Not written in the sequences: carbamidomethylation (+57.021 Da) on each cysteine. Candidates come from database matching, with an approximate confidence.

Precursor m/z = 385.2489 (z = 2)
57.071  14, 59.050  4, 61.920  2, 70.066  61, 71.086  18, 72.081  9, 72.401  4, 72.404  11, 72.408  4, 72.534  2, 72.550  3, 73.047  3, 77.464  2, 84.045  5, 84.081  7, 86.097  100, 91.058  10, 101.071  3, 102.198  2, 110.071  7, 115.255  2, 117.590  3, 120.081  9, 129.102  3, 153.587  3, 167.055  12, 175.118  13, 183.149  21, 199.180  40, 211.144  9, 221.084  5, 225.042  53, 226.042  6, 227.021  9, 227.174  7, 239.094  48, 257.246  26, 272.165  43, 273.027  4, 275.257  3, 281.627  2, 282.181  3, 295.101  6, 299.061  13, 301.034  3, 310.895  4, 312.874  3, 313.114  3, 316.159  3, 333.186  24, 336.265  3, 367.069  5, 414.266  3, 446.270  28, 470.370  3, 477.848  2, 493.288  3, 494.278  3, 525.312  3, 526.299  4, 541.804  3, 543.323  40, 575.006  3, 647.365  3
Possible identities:
1. LIPIASR - about even
2. LLPLASR - less likely
I/L variants: identical fragment masses.
Measured neutral mass: 768.483 Da
Matched peaks, assuming the first: 175.118: y1 +R | 333.186: y3 +AS | 446.270: y4 +I | 543.323: y5 +P | 272.165: y5(2+) | 227.174: b2 +LI | 316.159: y3-NH3 | 525.312: y5-H2O | 526.299: y5-NH3 | 199.180: a2 | 183.149: int. IP-CO | 211.144: int. IP | 282.181: int. PIA | 70.066: immonium P | 86.097: immonium L/I

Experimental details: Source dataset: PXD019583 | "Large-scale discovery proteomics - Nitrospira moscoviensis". Organism: Nitrospira moscoviensis. The sample: run type: fraction series; strain: M-1; genome: NZ_CP011801.1; material: cells; medium: NOB mineral salts medium with nitrite; setting: membrane bioreactor, steady state; extract: soluble protein fraction, high pH reversed-phase fractionated; fraction: high pH fraction 6. Protease for the digest: trypsin. The data come from Q Exactive.